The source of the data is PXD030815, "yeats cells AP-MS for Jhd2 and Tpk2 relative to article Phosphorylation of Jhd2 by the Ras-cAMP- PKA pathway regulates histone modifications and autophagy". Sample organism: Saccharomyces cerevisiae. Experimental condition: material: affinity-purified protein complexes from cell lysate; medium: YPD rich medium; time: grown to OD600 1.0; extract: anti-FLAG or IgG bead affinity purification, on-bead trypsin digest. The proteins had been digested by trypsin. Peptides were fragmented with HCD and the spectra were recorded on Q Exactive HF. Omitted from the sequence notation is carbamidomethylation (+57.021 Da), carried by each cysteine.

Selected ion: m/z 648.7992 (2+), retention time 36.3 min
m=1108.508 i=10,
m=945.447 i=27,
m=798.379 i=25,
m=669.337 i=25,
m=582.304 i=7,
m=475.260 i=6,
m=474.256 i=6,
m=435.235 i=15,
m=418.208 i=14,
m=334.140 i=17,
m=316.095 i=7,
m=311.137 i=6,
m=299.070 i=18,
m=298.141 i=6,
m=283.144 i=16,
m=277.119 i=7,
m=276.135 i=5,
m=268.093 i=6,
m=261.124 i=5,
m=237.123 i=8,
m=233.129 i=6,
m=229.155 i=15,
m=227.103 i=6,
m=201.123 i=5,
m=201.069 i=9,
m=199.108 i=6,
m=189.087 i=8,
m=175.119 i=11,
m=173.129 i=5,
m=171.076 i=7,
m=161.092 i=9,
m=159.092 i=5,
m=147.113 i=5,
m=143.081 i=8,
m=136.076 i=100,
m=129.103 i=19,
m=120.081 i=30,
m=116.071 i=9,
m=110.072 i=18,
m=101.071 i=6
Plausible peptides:
1. STYFESFPYR 99%
Mods: none | Elemental formula: C62H81N13O18 | Calculated mass: 1295.5823 Da | Bonds covered: 7 of 9 | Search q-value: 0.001 | Precursor neutral mass: 1295.584 Da | Specificity: one end was not made by the enzyme | Order taken from the database: S1-T2, P8-Y9
Peak annotations:
  120.081 imm F
  136.076 imm Y
  161.092 a2
  171.076 b2-H2O
  175.119 y1
  189.087 b2
  233.129 int PY-CO
  261.124 int PY
  277.119 int FE
  283.144 int YF-CO
  311.137 int YF
  334.140 b3-H2O
  418.208 y3-NH3
  435.235 y3
  582.304 y4
  669.337 y5
  798.379 y6
  945.447 y7
  1108.508 y8